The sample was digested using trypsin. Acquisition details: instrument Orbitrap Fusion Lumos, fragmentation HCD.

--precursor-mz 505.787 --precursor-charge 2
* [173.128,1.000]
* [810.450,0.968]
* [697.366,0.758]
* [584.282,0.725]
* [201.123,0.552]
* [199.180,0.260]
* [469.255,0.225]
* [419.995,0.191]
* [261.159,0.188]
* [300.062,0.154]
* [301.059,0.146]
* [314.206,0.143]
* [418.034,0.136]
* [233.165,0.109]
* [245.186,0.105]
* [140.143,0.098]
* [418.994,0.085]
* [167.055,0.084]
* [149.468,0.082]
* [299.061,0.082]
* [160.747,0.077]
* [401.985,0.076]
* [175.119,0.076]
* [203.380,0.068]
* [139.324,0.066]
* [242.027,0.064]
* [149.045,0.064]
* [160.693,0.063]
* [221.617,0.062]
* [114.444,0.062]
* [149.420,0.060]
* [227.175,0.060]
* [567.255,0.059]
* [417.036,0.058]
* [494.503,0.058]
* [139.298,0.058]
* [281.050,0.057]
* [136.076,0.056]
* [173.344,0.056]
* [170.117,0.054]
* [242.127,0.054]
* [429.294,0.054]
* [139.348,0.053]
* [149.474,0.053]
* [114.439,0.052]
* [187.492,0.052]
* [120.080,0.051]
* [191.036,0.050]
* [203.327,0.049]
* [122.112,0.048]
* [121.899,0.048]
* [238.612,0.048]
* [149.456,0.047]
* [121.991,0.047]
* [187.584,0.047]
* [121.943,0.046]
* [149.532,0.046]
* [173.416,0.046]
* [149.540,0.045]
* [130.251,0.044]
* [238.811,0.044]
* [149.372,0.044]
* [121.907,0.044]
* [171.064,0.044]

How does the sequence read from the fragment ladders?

With a charge of 2+, the precursor at m/z 505.787 amounts to 1009.559 Da as a neutral molecule.

Stepping through the y ions from the C-terminus, beginning from water plus a proton (19.018):
y1 175.119: +156.101 = R
y3 469.255: +294.136 = perhaps F + F
y4 584.282: +115.027 = D
y5 697.366: +113.084 = L/I
y6 810.450: +113.084 = L/I
Going from the last y ion to the whole peptide (MH+): 200.12 = a mass that would fit L/I + S, or T + V

The b series goes from the N-terminus, and its starting value is a proton (1.007):
b2 201.123: +200.116 = a mass that would fit L/I + S, or T + V
b3 314.206: +113.083 = L/I

Partial sequence: [gap 200.116]LLD[gap 294.136]R. Read L as L or I.

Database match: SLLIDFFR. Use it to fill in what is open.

Gap 200.116 -> SL (200.116)
Gap 294.136 -> FF (294.137)
Total: 1009.560 Da calculated, 1009.559 Da from the precursor.

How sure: confident, 99%
Peak identities: 175.119 y1, 469.255 y3, 584.282 y4, 697.366 y5, 810.450 y6, 201.123 b2, 314.206 b3, 567.255 y4-NH3, 173.128 a2, 199.180 internal LL-CO, 227.175 internal LL, 120.080 Imm-F